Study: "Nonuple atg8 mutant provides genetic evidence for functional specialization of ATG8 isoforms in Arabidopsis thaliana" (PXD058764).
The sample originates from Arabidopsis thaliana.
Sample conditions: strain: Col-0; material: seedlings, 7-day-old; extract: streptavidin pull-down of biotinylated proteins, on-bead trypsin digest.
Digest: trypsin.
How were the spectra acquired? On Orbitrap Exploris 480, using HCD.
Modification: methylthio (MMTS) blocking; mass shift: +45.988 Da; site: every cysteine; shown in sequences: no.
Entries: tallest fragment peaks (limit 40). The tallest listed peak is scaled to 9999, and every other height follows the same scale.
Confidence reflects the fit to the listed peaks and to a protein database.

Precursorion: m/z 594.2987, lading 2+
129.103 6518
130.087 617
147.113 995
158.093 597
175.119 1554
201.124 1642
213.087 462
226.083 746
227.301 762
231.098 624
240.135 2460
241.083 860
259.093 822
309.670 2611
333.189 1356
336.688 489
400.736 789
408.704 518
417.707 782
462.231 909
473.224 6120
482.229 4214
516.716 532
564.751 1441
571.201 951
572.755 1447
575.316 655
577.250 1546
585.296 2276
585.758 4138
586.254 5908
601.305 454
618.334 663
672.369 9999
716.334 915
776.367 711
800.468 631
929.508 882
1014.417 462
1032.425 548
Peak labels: 175.119 is y1 +R | 575.316 is y5 | 672.369 is y6 +P | 336.688 is y6++ | 800.468 is y7 +K | 400.736 is y7++ | 929.508 is y8 +E | 259.093 is b2 +EE | 158.093 is y1-NH3 | 241.083 is b2-H2O | 231.098 is a2 | 585.296 is prec-H2O++
Top candidate: EEEKPSLAER
Confidence in the match: 99%
PTMs: none
Precursor mass error: -0.1 ppm
Cleavages seen: 5 of 9
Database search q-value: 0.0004
Stretches of unproven order: S6-E9